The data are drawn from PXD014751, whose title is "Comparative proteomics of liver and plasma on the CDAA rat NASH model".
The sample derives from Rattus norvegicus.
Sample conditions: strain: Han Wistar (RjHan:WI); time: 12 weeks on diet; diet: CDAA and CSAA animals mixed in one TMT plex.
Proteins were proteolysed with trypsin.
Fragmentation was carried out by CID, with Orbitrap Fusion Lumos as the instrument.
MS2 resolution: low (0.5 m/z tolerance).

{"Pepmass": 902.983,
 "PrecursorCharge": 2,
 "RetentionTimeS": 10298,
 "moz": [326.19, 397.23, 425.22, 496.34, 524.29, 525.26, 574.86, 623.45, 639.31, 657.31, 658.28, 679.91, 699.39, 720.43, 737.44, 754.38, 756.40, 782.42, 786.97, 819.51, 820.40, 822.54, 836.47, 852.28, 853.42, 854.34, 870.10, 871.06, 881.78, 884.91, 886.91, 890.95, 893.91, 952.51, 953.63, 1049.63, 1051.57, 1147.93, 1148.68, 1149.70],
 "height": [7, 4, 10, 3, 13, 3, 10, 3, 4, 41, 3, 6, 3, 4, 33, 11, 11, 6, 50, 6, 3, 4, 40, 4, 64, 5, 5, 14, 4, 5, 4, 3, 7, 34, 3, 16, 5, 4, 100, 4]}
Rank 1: [TMT6plex]-GSQHDVPVVPLDVVD
Reliability: 0.99
Chemical formula: C77[13C]4H130N19[15N]O26 | From protein: Caspase-6 (Casp6, Q6AZ23) | Taxon: Rattus norvegicus | Residues the ladder does not order: G1-D5, P7-V8, P10-L11, D12-V13, V14-D15
Annotation: 657.31 -> y6; 756.40 -> y7; 952.51 -> y9; 1051.57 -> y10; 754.38 -> b5; 853.42 -> b6; 1049.63 -> b8; 1148.68 -> b9; 574.86 -> b9(2+); 679.91 -> b11(2+); 786.97 -> b13(2+); 737.44 -> b12(2+) or b5-NH3; 836.47 -> b14(2+) or b6-NH3; 658.28 -> y6 13C; 854.34 -> b6 13C; 953.63 -> y9 13C; 1149.70 -> b9 13C